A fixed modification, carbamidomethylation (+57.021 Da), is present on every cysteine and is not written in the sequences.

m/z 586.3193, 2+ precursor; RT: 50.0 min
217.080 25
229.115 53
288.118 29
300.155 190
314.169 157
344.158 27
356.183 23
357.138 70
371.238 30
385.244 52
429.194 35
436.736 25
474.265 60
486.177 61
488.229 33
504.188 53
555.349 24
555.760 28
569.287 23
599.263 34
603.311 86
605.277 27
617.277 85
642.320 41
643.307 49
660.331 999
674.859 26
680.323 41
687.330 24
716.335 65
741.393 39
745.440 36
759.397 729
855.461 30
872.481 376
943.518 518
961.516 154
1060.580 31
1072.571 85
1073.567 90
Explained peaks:
ion	m/z
b2	229.12
b3	300.16
int. EAL	314.17
y3-NH3	344.16
int. GELE	429.19
y4	474.27
y5	603.31
y6-H2O	642.32
y6-NH3	643.31
y6	660.33
y7-H2O	741.39
y7	759.40
y8-NH3	855.46
y8	872.48
y9	943.52
y10	1072.57
y10 iso1	1073.57
Hits:
* VEALVGELEGR (99%)
PTMs: none
Intensity explained: 78%
Cleavages seen: 7 of 10
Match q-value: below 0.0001
Measured neutral mass: 1170.624 Da

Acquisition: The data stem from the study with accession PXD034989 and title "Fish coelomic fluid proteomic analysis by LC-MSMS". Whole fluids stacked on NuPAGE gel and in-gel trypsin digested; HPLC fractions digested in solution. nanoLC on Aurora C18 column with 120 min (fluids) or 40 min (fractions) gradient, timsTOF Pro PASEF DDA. Protein cleavage by trypsin. The instrument in this experiment was timsTOF Pro.